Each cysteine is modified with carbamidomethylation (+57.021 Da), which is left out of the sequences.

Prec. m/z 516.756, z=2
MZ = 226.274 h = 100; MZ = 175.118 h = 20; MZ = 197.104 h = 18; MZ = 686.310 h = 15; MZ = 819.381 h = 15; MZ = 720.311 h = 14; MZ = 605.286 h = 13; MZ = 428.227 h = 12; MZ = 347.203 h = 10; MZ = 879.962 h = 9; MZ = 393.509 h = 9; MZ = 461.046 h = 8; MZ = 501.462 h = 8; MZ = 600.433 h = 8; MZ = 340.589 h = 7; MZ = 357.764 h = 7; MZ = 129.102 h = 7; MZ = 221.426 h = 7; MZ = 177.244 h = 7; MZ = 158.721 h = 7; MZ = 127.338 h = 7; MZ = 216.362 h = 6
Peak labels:
ion	m/z
y1	175.118
y3	347.203
y5	605.286
y6	720.311
y7	819.381
b4	428.227
b6	686.310
b2-NH3	197.104
Candidate sequences:
1. GRVDEEATR 99%
PTMs: none
Bond coverage: 5 of 8
Observed mass: 1031.497 Da
Order not fixed by the main ion series: G1-R2, A7-T8

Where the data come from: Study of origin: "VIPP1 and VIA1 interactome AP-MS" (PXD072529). Organisms in this study: Synechocystis sp. PCC 6803 and Chlamydomonas reinhardtii. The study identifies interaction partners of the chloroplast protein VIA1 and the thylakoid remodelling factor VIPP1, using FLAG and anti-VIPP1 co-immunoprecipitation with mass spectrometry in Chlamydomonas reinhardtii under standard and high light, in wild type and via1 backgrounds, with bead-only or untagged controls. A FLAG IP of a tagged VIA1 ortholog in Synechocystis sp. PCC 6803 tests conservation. The sample: extract: co-immunoprecipitation eluate, in-gel trypsin digest. Digest: trypsin. MS/MS fragmentation: HCD.